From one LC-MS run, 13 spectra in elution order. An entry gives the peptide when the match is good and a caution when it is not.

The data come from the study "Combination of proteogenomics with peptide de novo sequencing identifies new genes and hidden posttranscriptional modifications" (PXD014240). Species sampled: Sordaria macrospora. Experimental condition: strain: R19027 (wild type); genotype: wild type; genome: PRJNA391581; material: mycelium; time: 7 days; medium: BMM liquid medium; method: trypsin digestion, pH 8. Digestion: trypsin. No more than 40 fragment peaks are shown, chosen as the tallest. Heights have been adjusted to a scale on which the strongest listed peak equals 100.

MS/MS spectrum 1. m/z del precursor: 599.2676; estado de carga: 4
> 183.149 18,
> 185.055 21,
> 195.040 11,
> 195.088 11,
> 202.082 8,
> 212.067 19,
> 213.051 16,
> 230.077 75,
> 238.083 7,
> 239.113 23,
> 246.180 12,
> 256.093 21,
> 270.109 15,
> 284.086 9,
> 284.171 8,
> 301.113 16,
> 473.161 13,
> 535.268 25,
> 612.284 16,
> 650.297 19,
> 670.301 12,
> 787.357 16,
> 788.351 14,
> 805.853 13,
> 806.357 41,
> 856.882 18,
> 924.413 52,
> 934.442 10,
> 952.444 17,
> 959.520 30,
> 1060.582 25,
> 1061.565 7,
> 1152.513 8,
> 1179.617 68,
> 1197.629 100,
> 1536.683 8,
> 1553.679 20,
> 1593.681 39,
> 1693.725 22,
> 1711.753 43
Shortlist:
1. DNAN(+0.98)GPLTGNTDALDHHDGHGHK	fairly high, 95%
Monoisotopic mass: 2393.0381 Da | Precursor error: +1.3 ppm | Intensity explained: 51% | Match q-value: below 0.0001
Peak annotations:
> 183.149 18 <none>,
> 185.055 21 <none>,
> 195.040 11 <none>,
> 195.088 11 <int GH>,
> 202.082 8 <a2>,
> 212.067 19 <b2-H2O>,
> 213.051 16 <b2-NH3>,
> 230.077 75 <b2>,
> 238.083 7 <none>,
> 239.113 23 <none>,
> 246.180 12 <none>,
> 256.093 21 <none>,
> 270.109 15 <int N(+0.98)GP>,
> 284.086 9 <b3-NH3>,
> 284.171 8 <y2>,
> 301.113 16 <b3>,
> 473.161 13 <b5>,
> 535.268 25 <y5>,
> 612.284 16 <y11²⁺>,
> 650.297 19 <y6>,
> 670.301 12 <none>,
> 787.357 16 <y7>,
> 788.351 14 <none>,
> 805.853 13 <y15²⁺>,
> 806.357 41 <none>,
> 856.882 18 <none>,
> 924.413 52 <y8>,
> 934.442 10 <none>,
> 952.444 17 <y18-H2O²⁺>,
> 959.520 30 <none>,
> 1060.582 25 <none>,
> 1061.565 7 <none>,
> 1152.513 8 <none>,
> 1179.617 68 <none>,
> 1197.629 100 <none>,
> 1536.683 8 <none>,
> 1553.679 20 <y14>,
> 1593.681 39 <y15-NH3>,
> 1693.725 22 <y16-H2O>,
> 1711.753 43 <y16>

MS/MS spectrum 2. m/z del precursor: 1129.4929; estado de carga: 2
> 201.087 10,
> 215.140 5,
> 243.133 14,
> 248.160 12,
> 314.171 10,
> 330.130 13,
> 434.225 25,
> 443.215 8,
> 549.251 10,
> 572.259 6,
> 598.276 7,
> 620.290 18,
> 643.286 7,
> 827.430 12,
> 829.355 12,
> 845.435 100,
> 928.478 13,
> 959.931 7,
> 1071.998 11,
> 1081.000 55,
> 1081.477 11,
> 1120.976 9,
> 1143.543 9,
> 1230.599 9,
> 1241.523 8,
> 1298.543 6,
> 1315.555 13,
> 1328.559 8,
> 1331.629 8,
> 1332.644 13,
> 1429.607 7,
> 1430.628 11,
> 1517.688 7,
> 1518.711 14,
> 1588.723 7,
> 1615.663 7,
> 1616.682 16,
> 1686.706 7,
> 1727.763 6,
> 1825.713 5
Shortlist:
1. LEAEEAGETSGSAT(+79.97)PKADGETK	fairly high, 95%
Monoisotopic mass: 2256.9635 Da | Precursor error: +3.4 ppm | Intensity explained: 70%
Peak annotations:
> 201.087 10 <int EA>,
> 215.140 5 <a2>,
> 243.133 14 <b2>,
> 248.160 12 <y2>,
> 314.171 10 <b3>,
> 330.130 13 <int EAE>,
> 434.225 25 <y4>,
> 443.215 8 <b4>,
> 549.251 10 <y5>,
> 572.259 6 <b5>,
> 598.276 7 <none>,
> 620.290 18 <y6>,
> 643.286 7 <b6>,
> 827.430 12 <y8-H2O>,
> 829.355 12 <b8>,
> 845.435 100 <y8>,
> 928.478 13 <y9-H3PO4>,
> 959.931 7 <none>,
> 1071.998 11 <none>,
> 1081.000 55 <none>,
> 1081.477 11 <none>,
> 1120.976 9 <p-NH3²⁺>,
> 1143.543 9 <y12-H3PO4>,
> 1230.599 9 <y13-H3PO4>,
> 1241.523 8 <y12>,
> 1298.543 6 <none>,
> 1315.555 13 <b14-H3PO4>,
> 1328.559 8 <y13>,
> 1331.629 8 <y14-H3PO4>,
> 1332.644 13 <none>,
> 1429.607 7 <y14>,
> 1430.628 11 <none>,
> 1517.688 7 <y16-H3PO4>,
> 1518.711 14 <none>,
> 1588.723 7 <y17-H3PO4>,
> 1615.663 7 <y16>,
> 1616.682 16 <none>,
> 1686.706 7 <y17>,
> 1727.763 6 <none>,
> 1825.713 5 <none>

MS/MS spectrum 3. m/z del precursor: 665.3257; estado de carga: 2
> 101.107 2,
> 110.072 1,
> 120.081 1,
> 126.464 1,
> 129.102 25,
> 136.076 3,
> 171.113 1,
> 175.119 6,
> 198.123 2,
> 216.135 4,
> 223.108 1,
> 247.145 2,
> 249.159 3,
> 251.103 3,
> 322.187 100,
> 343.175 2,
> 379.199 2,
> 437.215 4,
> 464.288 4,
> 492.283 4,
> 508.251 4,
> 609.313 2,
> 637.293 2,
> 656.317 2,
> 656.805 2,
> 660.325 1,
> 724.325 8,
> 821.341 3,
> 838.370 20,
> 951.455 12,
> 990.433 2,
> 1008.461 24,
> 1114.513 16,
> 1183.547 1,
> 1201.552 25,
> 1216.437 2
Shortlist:
1. KSYINSEAN(+0.98)FR	high, 99%
Monoisotopic mass: 1328.6361 Da | Precursor error: +0.6 ppm | Intensity explained: 86% | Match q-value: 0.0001
Peak annotations:
> 101.107 2 <a1>,
> 110.072 1 <none>,
> 120.081 1 <immonium F>,
> 126.464 1 <none>,
> 129.102 25 <none>,
> 136.076 3 <immonium Y>,
> 171.113 1 <none>,
> 175.119 6 <y1>,
> 198.123 2 <b2-H2O>,
> 216.135 4 <b2>,
> 223.108 1 <int SY-CO>,
> 247.145 2 <none>,
> 249.159 3 <none>,
> 251.103 3 <int SY>,
> 322.187 100 <y2>,
> 343.175 2 <none>,
> 379.199 2 <b3>,
> 437.215 4 <y3>,
> 464.288 4 <a4>,
> 492.283 4 <b4>,
> 508.251 4 <y4>,
> 609.313 2 <none>,
> 637.293 2 <y5>,
> 656.317 2 <p-H2O²⁺>,
> 656.805 2 <p-NH3²⁺>,
> 660.325 1 <none>,
> 724.325 8 <y6>,
> 821.341 3 <y7-NH3>,
> 838.370 20 <y7>,
> 951.455 12 <y8>,
> 990.433 2 <none>,
> 1008.461 24 <b9>,
> 1114.513 16 <y9>,
> 1183.547 1 <y10-H2O>,
> 1201.552 25 <y10>,
> 1216.437 2 <none>

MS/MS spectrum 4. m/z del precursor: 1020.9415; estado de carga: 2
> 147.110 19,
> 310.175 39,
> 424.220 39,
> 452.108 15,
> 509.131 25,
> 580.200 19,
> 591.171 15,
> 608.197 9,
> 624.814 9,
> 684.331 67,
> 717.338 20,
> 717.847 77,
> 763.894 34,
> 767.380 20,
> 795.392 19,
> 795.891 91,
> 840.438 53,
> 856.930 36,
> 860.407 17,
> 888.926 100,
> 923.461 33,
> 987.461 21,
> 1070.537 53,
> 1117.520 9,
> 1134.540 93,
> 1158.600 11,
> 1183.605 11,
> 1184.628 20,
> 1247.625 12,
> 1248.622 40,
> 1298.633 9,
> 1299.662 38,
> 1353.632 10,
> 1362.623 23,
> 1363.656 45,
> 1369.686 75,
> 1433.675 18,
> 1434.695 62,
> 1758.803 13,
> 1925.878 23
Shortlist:
1. NC(+47.98)GEGVADIFM(+15.99)RPYNYK	fairly high, 85%
2. anything else	very low, 15%
Monoisotopic mass: 2039.8717 Da | Precursor error: -1.6 ppm | Intensity explained: 46% | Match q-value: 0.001
Peak annotations:
> 147.110 19 <none>,
> 310.175 39 <y2>,
> 424.220 39 <y3>,
> 452.108 15 <b4>,
> 509.131 25 <b5>,
> 580.200 19 <a6>,
> 591.171 15 <b6-NH3>,
> 608.197 9 <b6>,
> 624.814 9 <none>,
> 684.331 67 <y5>,
> 717.338 20 <y11²⁺>,
> 717.847 77 <none>,
> 763.894 34 <none>,
> 767.380 20 <none>,
> 795.392 19 <y13²⁺>,
> 795.891 91 <none>,
> 840.438 53 <y6>,
> 856.930 36 <none>,
> 860.407 17 <none>,
> 888.926 100 <none>,
> 923.461 33 <none>,
> 987.461 21 <y7>,
> 1070.537 53 <y8-CH4SO>,
> 1117.520 9 <y8-NH3>,
> 1134.540 93 <y8>,
> 1158.600 11 <none>,
> 1183.605 11 <none>,
> 1184.628 20 <none>,
> 1247.625 12 <y9>,
> 1248.622 40 <none>,
> 1298.633 9 <none>,
> 1299.662 38 <none>,
> 1353.632 10 <none>,
> 1362.623 23 <none>,
> 1363.656 45 <none>,
> 1369.686 75 <y11-CH4SO>,
> 1433.675 18 <y11>,
> 1434.695 62 <none>,
> 1758.803 13 <y15-NH3>,
> 1925.878 23 <none>

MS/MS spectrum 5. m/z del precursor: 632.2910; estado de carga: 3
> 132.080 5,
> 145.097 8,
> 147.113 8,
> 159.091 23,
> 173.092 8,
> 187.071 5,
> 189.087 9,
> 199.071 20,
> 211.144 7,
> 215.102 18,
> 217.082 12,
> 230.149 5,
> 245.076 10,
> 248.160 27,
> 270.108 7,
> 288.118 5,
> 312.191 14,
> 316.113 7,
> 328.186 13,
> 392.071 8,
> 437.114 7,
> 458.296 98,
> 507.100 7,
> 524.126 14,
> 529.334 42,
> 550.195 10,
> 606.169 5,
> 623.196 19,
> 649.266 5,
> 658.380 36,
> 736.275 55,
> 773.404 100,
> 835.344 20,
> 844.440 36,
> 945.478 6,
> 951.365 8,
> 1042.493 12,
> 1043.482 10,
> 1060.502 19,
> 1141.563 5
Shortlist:
1. WC(+119.00)DVLVDTADEAPLTK	fairly high, 90%
Monoisotopic mass: 1893.8489 Da | Precursor error: +1.2 ppm | Intensity explained: 95% | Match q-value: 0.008
Peak annotations:
> 132.080 5 <none>,
> 145.097 8 <int TA-CO>,
> 147.113 8 <y1>,
> 159.091 23 <immonium W>,
> 173.092 8 <int TA>,
> 187.071 5 <int AD>,
> 189.087 9 <int DT-CO>,
> 199.071 20 <int DT-H2O>,
> 211.144 7 <int PL>,
> 215.102 18 <int DV>,
> 217.082 12 <int DT>,
> 230.149 5 <y2-H2O>,
> 245.076 10 <int DE>,
> 248.160 27 <y2>,
> 270.108 7 <int DTA-H2O>,
> 288.118 5 <int DTA>,
> 312.191 14 <int PLT>,
> 316.113 7 <int ADE>,
> 328.186 13 <int DVL>,
> 392.071 8 <none>,
> 437.114 7 <int C(+119.00)DV>,
> 458.296 98 <y4>,
> 507.100 7 <none>,
> 524.126 14 <b3>,
> 529.334 42 <y5>,
> 550.195 10 <int C(+119.00)DVL>,
> 606.169 5 <none>,
> 623.196 19 <b4>,
> 649.266 5 <none>,
> 658.380 36 <y6>,
> 736.275 55 <b5>,
> 773.404 100 <y7>,
> 835.344 20 <b6>,
> 844.440 36 <y8>,
> 945.478 6 <y9>,
> 951.365 8 <none>,
> 1042.493 12 <y10-H2O>,
> 1043.482 10 <y10-NH3>,
> 1060.502 19 <y10>,
> 1141.563 5 <y11-H2O>

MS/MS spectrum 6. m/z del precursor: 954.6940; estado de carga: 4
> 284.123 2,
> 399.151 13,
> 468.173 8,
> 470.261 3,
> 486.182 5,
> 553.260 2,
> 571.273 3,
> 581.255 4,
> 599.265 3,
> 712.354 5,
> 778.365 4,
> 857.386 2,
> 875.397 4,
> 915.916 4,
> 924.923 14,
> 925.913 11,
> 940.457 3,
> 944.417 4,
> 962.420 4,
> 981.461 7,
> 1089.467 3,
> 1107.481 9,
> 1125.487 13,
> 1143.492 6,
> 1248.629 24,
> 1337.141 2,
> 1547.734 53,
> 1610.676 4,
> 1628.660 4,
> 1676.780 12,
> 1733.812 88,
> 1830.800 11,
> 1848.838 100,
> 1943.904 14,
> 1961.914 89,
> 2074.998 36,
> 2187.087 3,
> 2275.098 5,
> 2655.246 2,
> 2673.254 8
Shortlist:
1. TLTTASC(+57.02)SASYPEGDSLLLN(+0.98)GEPSDVSGARPQAC(+57.02)FR	fairly high, 90%
Monoisotopic mass: 3814.7414 Da | Precursor error: +1.4 ppm | Intensity explained: 91% | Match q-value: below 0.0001
Peak annotations:
> 284.123 2 <int PEG>,
> 399.151 13 <int PEGD>,
> 468.173 8 <none>,
> 470.261 3 <b5-H2O>,
> 486.182 5 <int PEGDS>,
> 553.260 2 <y4>,
> 571.273 3 <none>,
> 581.255 4 <none>,
> 599.265 3 <int PEGDSL>,
> 712.354 5 <none>,
> 778.365 4 <y6>,
> 857.386 2 <none>,
> 875.397 4 <b9-H2O>,
> 915.916 4 <y17-H2O²⁺>,
> 924.923 14 <y17²⁺>,
> 925.913 11 <none>,
> 940.457 3 <none>,
> 944.417 4 <none>,
> 962.420 4 <b10-H2O>,
> 981.461 7 <y18²⁺>,
> 1089.467 3 <none>,
> 1107.481 9 <none>,
> 1125.487 13 <b11-H2O>,
> 1143.492 6 <b11>,
> 1248.629 24 <y11>,
> 1337.141 2 <y25²⁺>,
> 1547.734 53 <y14>,
> 1610.676 4 <b16-H2O>,
> 1628.660 4 <b16>,
> 1676.780 12 <y15>,
> 1733.812 88 <y16>,
> 1830.800 11 <y17-H2O>,
> 1848.838 100 <y17>,
> 1943.904 14 <y18-H2O>,
> 1961.914 89 <y18>,
> 2074.998 36 <y19>,
> 2187.087 3 <none>,
> 2275.098 5 <y21>,
> 2655.246 2 <y25-H2O>,
> 2673.254 8 <y25>

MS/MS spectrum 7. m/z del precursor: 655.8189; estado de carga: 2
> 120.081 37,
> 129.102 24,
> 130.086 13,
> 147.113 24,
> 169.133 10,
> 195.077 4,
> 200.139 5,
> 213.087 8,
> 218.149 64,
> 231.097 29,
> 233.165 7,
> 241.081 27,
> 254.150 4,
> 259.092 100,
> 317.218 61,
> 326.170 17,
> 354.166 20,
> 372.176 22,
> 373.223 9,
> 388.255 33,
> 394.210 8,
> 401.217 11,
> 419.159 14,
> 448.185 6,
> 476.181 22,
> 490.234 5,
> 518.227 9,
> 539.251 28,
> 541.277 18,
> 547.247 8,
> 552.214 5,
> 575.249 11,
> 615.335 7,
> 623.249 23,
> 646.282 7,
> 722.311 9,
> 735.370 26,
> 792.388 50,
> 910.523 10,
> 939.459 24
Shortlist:
1. EEIFGPVC(+47.98)AVAK	fairly high, 90%
Monoisotopic mass: 1309.6224 Da | Precursor error: +0.6 ppm | Intensity explained: 76% | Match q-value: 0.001
Peak annotations:
> 120.081 37 <immonium F>,
> 129.102 24 <y1-H2O>,
> 130.086 13 <y1-NH3>,
> 147.113 24 <y1>,
> 169.133 10 <none>,
> 195.077 4 <none>,
> 200.139 5 <y2-H2O>,
> 213.087 8 <none>,
> 218.149 64 <y2>,
> 231.097 29 <a2>,
> 233.165 7 <none>,
> 241.081 27 <b2-H2O>,
> 254.150 4 <int GPV>,
> 259.092 100 <b2>,
> 317.218 61 <y3>,
> 326.170 17 <none>,
> 354.166 20 <b3-H2O>,
> 372.176 22 <b3>,
> 373.223 9 <none>,
> 388.255 33 <y4>,
> 394.210 8 <none>,
> 401.217 11 <int FGPV>,
> 419.159 14 <int PVC(+47.98)A>,
> 448.185 6 <none>,
> 476.181 22 <none>,
> 490.234 5 <none>,
> 518.227 9 <int PVC(+47.98)AV>,
> 539.251 28 <y5>,
> 541.277 18 <none>,
> 547.247 8 <none>,
> 552.214 5 <none>,
> 575.249 11 <none>,
> 615.335 7 <none>,
> 623.249 23 <none>,
> 646.282 7 <none>,
> 722.311 9 <none>,
> 735.370 26 <y7>,
> 792.388 50 <y8>,
> 910.523 10 <none>,
> 939.459 24 <y9>

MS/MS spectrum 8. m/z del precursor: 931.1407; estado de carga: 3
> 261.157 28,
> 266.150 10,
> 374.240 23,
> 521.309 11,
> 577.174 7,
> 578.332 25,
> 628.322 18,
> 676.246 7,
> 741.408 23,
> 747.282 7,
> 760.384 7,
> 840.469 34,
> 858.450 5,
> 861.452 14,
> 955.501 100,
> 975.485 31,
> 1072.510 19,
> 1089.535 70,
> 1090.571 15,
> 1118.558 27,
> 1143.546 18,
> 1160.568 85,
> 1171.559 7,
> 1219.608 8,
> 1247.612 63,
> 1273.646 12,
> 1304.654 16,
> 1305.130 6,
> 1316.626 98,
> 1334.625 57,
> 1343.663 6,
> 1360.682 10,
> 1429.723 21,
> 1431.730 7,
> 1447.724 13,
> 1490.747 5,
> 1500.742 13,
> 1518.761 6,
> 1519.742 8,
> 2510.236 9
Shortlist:
1. IAPPAPHQIVDYESLANND(-18.01)SVGFLNK	very low, 30%
2. IAPPAPHQIVDYESLANNDS(-18.01)VGFLNK	very low, 5%
3. anything else	medium, 65%
The site of the modification is ambiguous.
Peak annotations (top candidate):
> 261.157 28 <y2>,
> 266.150 10 <int APP>,
> 374.240 23 <y3>,
> 521.309 11 <y4>,
> 577.174 7 <none>,
> 578.332 25 <y5>,
> 628.322 18 <y12-H2O²⁺>,
> 676.246 7 <none>,
> 741.408 23 <none>,
> 747.282 7 <none>,
> 760.384 7 <none>,
> 840.469 34 <none>,
> 858.450 5 <none>,
> 861.452 14 <y8>,
> 955.501 100 <none>,
> 975.485 31 <y9>,
> 1072.510 19 <y10-NH3>,
> 1089.535 70 <y10>,
> 1090.571 15 <none>,
> 1118.558 27 <none>,
> 1143.546 18 <y11-NH3>,
> 1160.568 85 <y11>,
> 1171.559 7 <none>,
> 1219.608 8 <none>,
> 1247.612 63 <none>,
> 1273.646 12 <y12>,
> 1304.654 16 <none>,
> 1305.130 6 <none>,
> 1316.626 98 <none>,
> 1334.625 57 <none>,
> 1343.663 6 <y13-NH3>,
> 1360.682 10 <y13>,
> 1429.723 21 <none>,
> 1431.730 7 <b13>,
> 1447.724 13 <none>,
> 1490.747 5 <none>,
> 1500.742 13 <b14-H2O>,
> 1518.761 6 <b14>,
> 1519.742 8 <none>,
> 2510.236 9 <y23>

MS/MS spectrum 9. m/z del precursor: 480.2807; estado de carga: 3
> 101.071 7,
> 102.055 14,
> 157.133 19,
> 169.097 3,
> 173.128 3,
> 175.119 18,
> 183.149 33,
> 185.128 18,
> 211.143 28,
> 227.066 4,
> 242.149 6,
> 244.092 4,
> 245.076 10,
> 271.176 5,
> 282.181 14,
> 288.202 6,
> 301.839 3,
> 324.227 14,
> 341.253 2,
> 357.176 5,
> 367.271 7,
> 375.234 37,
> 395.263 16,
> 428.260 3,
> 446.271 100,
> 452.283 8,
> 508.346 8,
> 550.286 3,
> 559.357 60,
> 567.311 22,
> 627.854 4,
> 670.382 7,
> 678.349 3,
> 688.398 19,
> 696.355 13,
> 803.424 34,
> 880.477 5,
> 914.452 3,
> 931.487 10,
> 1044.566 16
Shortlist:
1. IAPILQN(+0.98)ELASLR	high, 99%
Monoisotopic mass: 1437.8191 Da | Precursor error: +0.8 ppm | Intensity explained: 98% | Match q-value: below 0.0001
Peak annotations:
> 101.071 7 <immonium Q>,
> 102.055 14 <immonium E>,
> 157.133 19 <a2>,
> 169.097 3 <int AP>,
> 173.128 3 <none>,
> 175.119 18 <y1>,
> 183.149 33 <int PI-CO>,
> 185.128 18 <b2>,
> 211.143 28 <int PI>,
> 227.066 4 <int N(+0.98)E-H2O>,
> 242.149 6 <int LQ>,
> 244.092 4 <int QN(+0.98)>,
> 245.076 10 <int N(+0.98)E>,
> 271.176 5 <y2-NH3>,
> 282.181 14 <b3>,
> 288.202 6 <y2>,
> 301.839 3 <none>,
> 324.227 14 <int PIL>,
> 341.253 2 <none>,
> 357.176 5 <int LQN(+0.98)>,
> 367.271 7 <a4>,
> 375.234 37 <y3>,
> 395.263 16 <b4>,
> 428.260 3 <y4-H2O>,
> 446.271 100 <y4>,
> 452.283 8 <int PILQ>,
> 508.346 8 <b5>,
> 550.286 3 <none>,
> 559.357 60 <y5>,
> 567.311 22 <int PILQN(+0.98)>,
> 627.854 4 <y11²⁺>,
> 670.382 7 <y6-H2O>,
> 678.349 3 <none>,
> 688.398 19 <y6>,
> 696.355 13 <int PILQN(+0.98)E>,
> 803.424 34 <y7>,
> 880.477 5 <b8>,
> 914.452 3 <y8-NH3>,
> 931.487 10 <y8>,
> 1044.566 16 <y9>

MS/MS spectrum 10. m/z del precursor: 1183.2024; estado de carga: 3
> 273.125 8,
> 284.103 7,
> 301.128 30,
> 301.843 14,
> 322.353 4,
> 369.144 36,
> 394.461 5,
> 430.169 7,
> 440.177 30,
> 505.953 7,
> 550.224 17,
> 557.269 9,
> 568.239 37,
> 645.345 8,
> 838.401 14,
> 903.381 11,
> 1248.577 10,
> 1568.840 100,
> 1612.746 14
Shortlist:
1. NWEGFGPDPYLTGIAM(+15.99)SETIEGIQSNGVQAC(+47.98)AK	very low, 35%
2. anything else	medium, 65%
Peak annotations:
> 273.125 8 <none>,
> 284.103 7 <b2-NH3>,
> 301.128 30 <b2>,
> 301.843 14 <none>,
> 322.353 4 <none>,
> 369.144 36 <y3>,
> 394.461 5 <none>,
> 430.169 7 <b3>,
> 440.177 30 <y4>,
> 505.953 7 <none>,
> 550.224 17 <none>,
> 557.269 9 <none>,
> 568.239 37 <y5>,
> 645.345 8 <none>,
> 838.401 14 <none>,
> 903.381 11 <none>,
> 1248.577 10 <none>,
> 1568.840 100 <none>,
> 1612.746 14 <none>

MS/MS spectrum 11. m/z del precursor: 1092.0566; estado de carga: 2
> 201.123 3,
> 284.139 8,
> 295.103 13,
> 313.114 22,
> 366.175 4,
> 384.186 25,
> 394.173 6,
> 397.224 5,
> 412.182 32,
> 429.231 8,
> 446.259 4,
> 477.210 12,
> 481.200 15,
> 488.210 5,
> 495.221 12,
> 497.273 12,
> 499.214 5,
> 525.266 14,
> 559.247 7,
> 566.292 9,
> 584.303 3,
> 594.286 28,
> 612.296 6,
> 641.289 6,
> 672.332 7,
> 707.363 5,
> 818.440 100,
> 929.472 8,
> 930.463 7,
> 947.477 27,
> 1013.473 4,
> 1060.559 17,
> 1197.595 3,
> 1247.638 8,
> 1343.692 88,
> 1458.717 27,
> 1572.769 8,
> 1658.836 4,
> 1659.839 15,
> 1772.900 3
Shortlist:
1. D(-18.01)GTGVLSIDPWLEPFQDALK	medium, 75%
2. DGT(-18.01)GVLSIDPWLEPFQDALK	very low, 15%
3. anything else	very low, 10%
The site of the modification is ambiguous.
Peak annotations (top candidate):
> 201.123 3 <int LS>,
> 284.139 8 <int PW>,
> 295.103 13 <b4-H2O>,
> 313.114 22 <b4>,
> 366.175 4 <none>,
> 384.186 25 <a5>,
> 394.173 6 <b5-H2O>,
> 397.224 5 <int PWL>,
> 412.182 32 <b5>,
> 429.231 8 <y4-NH3>,
> 446.259 4 <y4>,
> 477.210 12 <none>,
> 481.200 15 <none>,
> 488.210 5 <int PFQD>,
> 495.221 12 <none>,
> 497.273 12 <a6>,
> 499.214 5 <none>,
> 525.266 14 <b6>,
> 559.247 7 <int PFQDA>,
> 566.292 9 <none>,
> 584.303 3 <a7>,
> 594.286 28 <b7-H2O>,
> 612.296 6 <b7>,
> 641.289 6 <none>,
> 672.332 7 <int PFQDAL>,
> 707.363 5 <b8-H2O>,
> 818.440 100 <y7>,
> 929.472 8 <y8-H2O>,
> 930.463 7 <y8-NH3>,
> 947.477 27 <y8>,
> 1013.473 4 <none>,
> 1060.559 17 <y9>,
> 1197.595 3 <none>,
> 1247.638 8 <none>,
> 1343.692 88 <y11>,
> 1458.717 27 <y12>,
> 1572.769 8 <none>,
> 1658.836 4 <y14>,
> 1659.839 15 <none>,
> 1772.900 3 <none>

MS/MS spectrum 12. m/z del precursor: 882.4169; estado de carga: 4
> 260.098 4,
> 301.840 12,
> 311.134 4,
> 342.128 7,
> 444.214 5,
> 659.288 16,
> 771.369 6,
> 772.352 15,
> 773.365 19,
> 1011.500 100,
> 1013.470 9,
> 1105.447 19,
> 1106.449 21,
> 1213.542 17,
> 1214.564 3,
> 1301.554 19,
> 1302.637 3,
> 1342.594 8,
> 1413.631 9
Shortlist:
1. DPEIM(+15.99)GIMSDPVMQAILQQAQ(+0.98)SDPAALSEHMR	low, 50%
2. DPEIM(+15.99)GIMSDPVMQAILQQAQSDPAALSEHMR with an M+1 precursor	very low, 30%
3. anything else	very low, 20%
The extra dalton could be deamidation or an isotope peak.
Peak annotations (top candidate):
> 260.098 4 <none>,
> 301.840 12 <none>,
> 311.134 4 <none>,
> 342.128 7 <b3>,
> 444.214 5 <none>,
> 659.288 16 <y5>,
> 771.369 6 <none>,
> 772.352 15 <b7>,
> 773.365 19 <none>,
> 1011.500 100 <y9>,
> 1013.470 9 <none>,
> 1105.447 19 <b10>,
> 1106.449 21 <b10 13C>,
> 1213.542 17 <y11>,
> 1214.564 3 <none>,
> 1301.554 19 <b12>,
> 1302.637 3 <none>,
> 1342.594 8 <y12>,
> 1413.631 9 <y13>

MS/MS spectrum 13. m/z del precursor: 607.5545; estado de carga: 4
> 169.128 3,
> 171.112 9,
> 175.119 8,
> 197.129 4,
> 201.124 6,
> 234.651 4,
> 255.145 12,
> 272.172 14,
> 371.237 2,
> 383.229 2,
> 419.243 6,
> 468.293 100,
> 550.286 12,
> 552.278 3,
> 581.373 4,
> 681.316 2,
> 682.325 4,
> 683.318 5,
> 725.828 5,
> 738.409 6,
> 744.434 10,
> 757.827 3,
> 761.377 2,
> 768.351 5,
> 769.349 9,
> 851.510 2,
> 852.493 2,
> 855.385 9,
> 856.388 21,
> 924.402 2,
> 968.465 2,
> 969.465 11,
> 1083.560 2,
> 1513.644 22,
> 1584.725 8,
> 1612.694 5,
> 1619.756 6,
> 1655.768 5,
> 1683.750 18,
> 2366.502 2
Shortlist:
1. DLTDVIIPAM(+15.99)FENVAYIPVPR and a calcium ion in place of two protons (+37.947 Da), position not fixed by the fragments	low, 40%
2. anything else	low, 60%
Peak annotations:
> 169.128 3 <none>,
> 171.112 9 <int VA>,
> 175.119 8 <y1>,
> 197.129 4 <int PV>,
> 201.124 6 <none>,
> 234.651 4 <y4²⁺>,
> 255.145 12 <y2-NH3>,
> 272.172 14 <y2>,
> 371.237 2 <y3>,
> 383.229 2 <none>,
> 419.243 6 <none>,
> 468.293 100 <y4>,
> 550.286 12 <none>,
> 552.278 3 <none>,
> 581.373 4 <y5>,
> 681.316 2 <none>,
> 682.325 4 <none>,
> 683.318 5 <none>,
> 725.828 5 <none>,
> 738.409 6 <none>,
> 744.434 10 <y6>,
> 757.827 3 <none>,
> 761.377 2 <none>,
> 768.351 5 <none>,
> 769.349 9 <none>,
> 851.510 2 <none>,
> 852.493 2 <none>,
> 855.385 9 <none>,
> 856.388 21 <none>,
> 924.402 2 <none>,
> 968.465 2 <none>,
> 969.465 11 <none>,
> 1083.560 2 <none>,
> 1513.644 22 <b13>,
> 1584.725 8 <a14>,
> 1612.694 5 <b14>,
> 1619.756 6 <b15-CH4SO>,
> 1655.768 5 <none>,
> 1683.750 18 <b15>,
> 2366.502 2 <none>